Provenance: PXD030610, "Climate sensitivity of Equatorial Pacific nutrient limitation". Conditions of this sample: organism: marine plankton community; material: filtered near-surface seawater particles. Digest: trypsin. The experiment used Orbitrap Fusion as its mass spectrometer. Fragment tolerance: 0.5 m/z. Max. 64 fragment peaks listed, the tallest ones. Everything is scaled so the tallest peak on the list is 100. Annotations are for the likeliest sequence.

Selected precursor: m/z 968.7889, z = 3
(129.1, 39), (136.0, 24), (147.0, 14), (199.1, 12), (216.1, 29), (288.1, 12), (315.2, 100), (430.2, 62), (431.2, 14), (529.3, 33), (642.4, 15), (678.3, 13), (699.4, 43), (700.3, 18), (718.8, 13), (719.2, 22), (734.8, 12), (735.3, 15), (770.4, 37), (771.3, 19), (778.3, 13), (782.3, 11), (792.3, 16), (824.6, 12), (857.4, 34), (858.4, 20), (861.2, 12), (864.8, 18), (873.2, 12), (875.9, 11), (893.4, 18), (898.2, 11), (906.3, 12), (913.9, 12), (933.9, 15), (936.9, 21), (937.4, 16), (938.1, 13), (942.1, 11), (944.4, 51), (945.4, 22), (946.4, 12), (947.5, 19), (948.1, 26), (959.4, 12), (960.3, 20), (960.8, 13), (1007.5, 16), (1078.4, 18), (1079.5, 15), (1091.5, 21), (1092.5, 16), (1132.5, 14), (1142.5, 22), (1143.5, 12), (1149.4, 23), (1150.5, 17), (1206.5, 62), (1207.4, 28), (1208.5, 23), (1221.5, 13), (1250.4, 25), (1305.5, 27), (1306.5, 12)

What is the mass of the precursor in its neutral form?
In daltons, 2903.345, from (m/z − 1.00728) × 3.

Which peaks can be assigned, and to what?
129.1 y1-H2O | 136.0 Imm-Y | 147.0 y1 | 199.1 b2-NH3 | 216.1 b2 | 315.2 y3 | 430.2 y4 | 431.2 y4 13C | 529.3 y5 | 642.4 y6 | 699.4 y7 | 700.3 y7 13C | 719.2 b14(2+) | 735.3 y14(2+) | 770.4 y8 | 771.3 y8 13C | 857.4 y9 | 858.4 y9 13C | 893.4 b8 | 913.9 y18(2+) | 944.4 y10 | 945.4 y10 13C | 1007.5 b9 | 1078.4 b10 | 1079.5 b10 13C | 1091.5 y11 | 1092.5 y11 13C | 1149.4 b11 | 1150.5 b11 13C | 1206.5 y12 | 1207.4 y12 13C | 1250.4 b12 | 1305.5 y13 | 1306.5 y13 13C

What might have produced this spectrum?
SKPFNDGFNAATGEYVDM[+15.9949]SSAGIVDPAK (prob. 0.99)